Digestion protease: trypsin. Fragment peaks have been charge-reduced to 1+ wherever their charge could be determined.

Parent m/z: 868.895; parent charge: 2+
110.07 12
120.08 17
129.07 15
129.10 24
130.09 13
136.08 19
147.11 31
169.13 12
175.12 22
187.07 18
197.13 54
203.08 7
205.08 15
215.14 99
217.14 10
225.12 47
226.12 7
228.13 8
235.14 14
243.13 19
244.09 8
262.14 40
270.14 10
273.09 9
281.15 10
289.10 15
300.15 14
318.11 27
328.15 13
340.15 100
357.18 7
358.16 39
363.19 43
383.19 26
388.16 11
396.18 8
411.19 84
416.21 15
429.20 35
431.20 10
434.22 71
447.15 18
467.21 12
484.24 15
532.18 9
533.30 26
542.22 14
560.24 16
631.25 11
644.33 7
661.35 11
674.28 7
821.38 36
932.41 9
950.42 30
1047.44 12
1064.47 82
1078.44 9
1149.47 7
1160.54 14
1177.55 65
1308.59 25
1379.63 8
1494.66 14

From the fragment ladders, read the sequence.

Precursor at m/z 868.895 and 2+, hence neutral mass 1735.775 Da.

y series, reading in from the C-terminus, initial value water plus a proton (19.018):
y1 147.11: +128.09 = K
y2 262.14: +115.03 = D
y3 363.19: +101.05 = T
y4 434.22: +71.03 = A
y5 533.30: +99.08 = V
y6 661.35: +128.05 = Q
y7 821.38: +160.03 = C(+57.02)
y8 950.42: +129.04 = E
y9 1064.47: +114.05 = N
y10 1177.55: +113.08 = L/I
y11 1308.59: +131.04 = M
y12 1379.63: +71.04 = A
y13 1494.66: +115.03 = D
Last y ion to MH+: 242.12 = a gap (could be E + L/I, or K + N, in either order)

b series read N-terminus first; origin at a proton (1.007):
b2 243.13: +242.12 = a gap (could be E + L/I, or K + N, in either order)
b3 358.16: +115.03 = D
b4 429.20: +71.04 = A
b5 560.24: +131.04 = M

What the steps support is <242.12>DAMLNEC[Carbamidomethyl]QVATDK; they leave the rest open. I and L are not distinguished.

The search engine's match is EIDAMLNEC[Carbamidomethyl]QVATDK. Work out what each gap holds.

242.12 Da is EI, whose residues add up to 242.127.
Total: 1735.776 Da calculated, 1735.775 Da from the precursor.

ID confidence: 99%
Peaks accounted for: b3-H2O 340.15, a2 215.14, y9 1064.47, y4 434.22, y10 1177.55, b2-H2O 225.12, y3 363.19, y2 262.14, b3 358.16, y7 821.38, b4 429.20, y1 147.11, y8 950.42, int(DAM) 318.11, y5 533.30, y11 1308.59, y1-H2O 129.10, b2 243.13, int(DA) 187.07, b5 560.24, y4-H2O 416.21, int(C[Carbamidomethyl]Q) 289.10, y13 1494.66, b5-H2O 542.22, int(IDA) 300.15, y1-NH3 130.09, y9-NH3 1047.44, int(C[Carbamidomethyl]QV) 388.16, y6 661.35, int(IDAM) 431.20, y8-H2O 932.41, int(NEC[Carbamidomethyl]Q) 532.18, y12 1379.63, int(NE) 244.09, int(LN) 228.13, int(AM) 203.08, int(LNE) 357.18, y6-NH3 644.33